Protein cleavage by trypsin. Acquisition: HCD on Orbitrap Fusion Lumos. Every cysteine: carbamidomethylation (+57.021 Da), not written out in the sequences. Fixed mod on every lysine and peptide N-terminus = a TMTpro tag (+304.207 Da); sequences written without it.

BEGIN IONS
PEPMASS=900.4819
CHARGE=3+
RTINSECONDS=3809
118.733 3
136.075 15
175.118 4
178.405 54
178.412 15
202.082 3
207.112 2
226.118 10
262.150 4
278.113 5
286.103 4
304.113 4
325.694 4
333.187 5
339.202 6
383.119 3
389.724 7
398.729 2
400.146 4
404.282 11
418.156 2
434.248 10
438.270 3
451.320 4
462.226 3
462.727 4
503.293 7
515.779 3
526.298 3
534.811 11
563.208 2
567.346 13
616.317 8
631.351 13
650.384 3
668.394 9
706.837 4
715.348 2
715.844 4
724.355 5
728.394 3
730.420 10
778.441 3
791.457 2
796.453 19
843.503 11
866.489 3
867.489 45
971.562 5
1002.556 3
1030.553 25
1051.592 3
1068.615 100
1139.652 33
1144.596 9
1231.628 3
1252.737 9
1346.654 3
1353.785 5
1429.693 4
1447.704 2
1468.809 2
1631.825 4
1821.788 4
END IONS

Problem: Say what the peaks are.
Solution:
136.08  Y immonium
175.12  y1
202.08  int NS
226.12  int PQ
262.15  y2
278.11  int YN
286.10  int SDT-H2O
304.11  int SDT
333.19  y3
339.20  int PQL
404.28  b1
418.16  int NSDT
438.27  int PQLV
503.29  y5
526.30  y10-NH3++
534.81  y10++
567.35  b2
631.35  y6
650.38  b3-H2O
668.39  b3
730.42  y7
796.45  b4
843.50  y8
867.49  b5
971.56  y9
1002.56  a6
1030.55  b6
1051.59  y10-NH3
1068.62  y10
1139.65  y11
1144.60  b7
1231.63  b8
1252.74  y12
1346.65  b9
1353.79  y13
1429.69  b10-H2O
1447.70  b10
1468.81  y14
1631.83  b12

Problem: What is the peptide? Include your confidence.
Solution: VYTQAYNSDTLAPQLVQGLASR
Assignment confidence: high
Runners-up: none found